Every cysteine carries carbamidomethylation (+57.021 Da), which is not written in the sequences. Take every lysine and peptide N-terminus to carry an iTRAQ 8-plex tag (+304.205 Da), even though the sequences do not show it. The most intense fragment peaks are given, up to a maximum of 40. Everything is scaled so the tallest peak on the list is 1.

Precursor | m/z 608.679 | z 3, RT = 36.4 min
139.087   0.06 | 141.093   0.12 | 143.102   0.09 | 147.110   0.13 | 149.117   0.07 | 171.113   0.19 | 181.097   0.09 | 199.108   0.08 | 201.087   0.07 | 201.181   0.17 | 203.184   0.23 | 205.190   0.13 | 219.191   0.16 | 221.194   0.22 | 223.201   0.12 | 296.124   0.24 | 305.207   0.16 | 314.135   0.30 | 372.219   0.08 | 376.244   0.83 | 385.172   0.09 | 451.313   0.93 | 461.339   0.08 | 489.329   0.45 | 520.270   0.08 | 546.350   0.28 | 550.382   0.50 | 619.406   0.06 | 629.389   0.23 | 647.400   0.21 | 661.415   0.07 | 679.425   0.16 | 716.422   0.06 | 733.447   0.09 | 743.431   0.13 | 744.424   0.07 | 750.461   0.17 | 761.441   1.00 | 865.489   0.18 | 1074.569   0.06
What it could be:
1) ALGTNPTN(deam)AEVK (99%)
PTMs: deamidation on N8
Molecular formula: C65[13C]14H134N20[15N]2O26
Calculated mass: 1823.0250 Da
Bonds covered: 10 of 11
Measured neutral mass: 1823.015 Da
Residues whose order the peaks leave open: P6-T7
Interpreted peaks:
761.441 → b5
451.313 → y1
376.244 → b1
550.382 → y2
489.329 → b2
314.135 → internal PTN(deam)
546.350 → b3
296.124 → internal PTN(deam)-H2O
629.389 → b4-H2O
647.400 → b4
171.113 → internal LG
865.489 → y5
750.461 → y4
679.425 → y3
743.431 → b5-H2O
181.097 → internal PT-H2O
385.172 → internal PTN(deam)A
733.447 → a5
461.339 → a2
199.108 → internal PT
201.087 → internal AE
744.424 → b5-NH3
661.415 → y3-H2O
619.406 → a4
1074.569 → b8

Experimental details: Sample from Sus scrofa domesticus. Weaned piglets were fed a control diet (1.31% lysine), a lysine-deficient diet (0.83%), or a lysine-deficient diet followed by rescue with the control level, to test whether satellite cells and the mTORC1 pathway mediate lysine-driven muscle growth. Longissimus dorsi muscle from day 28 was analysed by 8-plex iTRAQ proteomics, with the three diet groups multiplexed in each run. Sample conditions: run type: fraction series; strain: Duroc x Landrace x Large White crossbred; material: longissimus dorsi skeletal muscle; multiplexed diets: control (1.31% lysine), lysine deficiency (0.83% lysine), lysine rescue, pooled reference; fraction: 8. The protein sample was treated with trypsin for digestion. MS instrument: Orbitrap Fusion | fragmentation: HCD.